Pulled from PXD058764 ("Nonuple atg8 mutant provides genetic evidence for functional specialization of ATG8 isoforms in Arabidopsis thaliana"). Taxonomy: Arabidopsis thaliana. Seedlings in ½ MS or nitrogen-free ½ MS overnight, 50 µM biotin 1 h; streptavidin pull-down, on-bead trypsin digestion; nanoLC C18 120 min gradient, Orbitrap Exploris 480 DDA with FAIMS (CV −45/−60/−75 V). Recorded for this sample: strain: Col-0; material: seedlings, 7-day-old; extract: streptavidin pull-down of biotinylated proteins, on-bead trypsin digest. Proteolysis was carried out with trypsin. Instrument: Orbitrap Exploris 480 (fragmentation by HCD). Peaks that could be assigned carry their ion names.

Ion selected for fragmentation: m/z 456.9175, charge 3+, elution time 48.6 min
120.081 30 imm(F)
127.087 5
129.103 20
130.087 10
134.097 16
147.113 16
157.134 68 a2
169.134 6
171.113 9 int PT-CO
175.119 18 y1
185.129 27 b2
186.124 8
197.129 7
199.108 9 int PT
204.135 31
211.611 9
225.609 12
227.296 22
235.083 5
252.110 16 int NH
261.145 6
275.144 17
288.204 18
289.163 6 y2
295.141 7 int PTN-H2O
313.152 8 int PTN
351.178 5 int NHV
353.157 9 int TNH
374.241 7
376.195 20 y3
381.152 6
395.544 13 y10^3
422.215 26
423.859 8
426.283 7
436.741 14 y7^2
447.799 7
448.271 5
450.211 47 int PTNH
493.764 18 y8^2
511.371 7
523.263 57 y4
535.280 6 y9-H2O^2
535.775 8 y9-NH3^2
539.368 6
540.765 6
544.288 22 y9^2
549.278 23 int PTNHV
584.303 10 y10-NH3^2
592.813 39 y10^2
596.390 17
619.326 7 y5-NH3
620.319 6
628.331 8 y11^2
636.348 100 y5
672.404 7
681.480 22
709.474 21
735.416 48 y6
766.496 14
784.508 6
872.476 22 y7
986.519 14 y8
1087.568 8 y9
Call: LAPTNHVLFSNR
Confidence in the match: very high, 99%
Runners-up: none found
Mods: none
Neutral mass: 1367.731 Da
Residues whose order the peaks leave open: none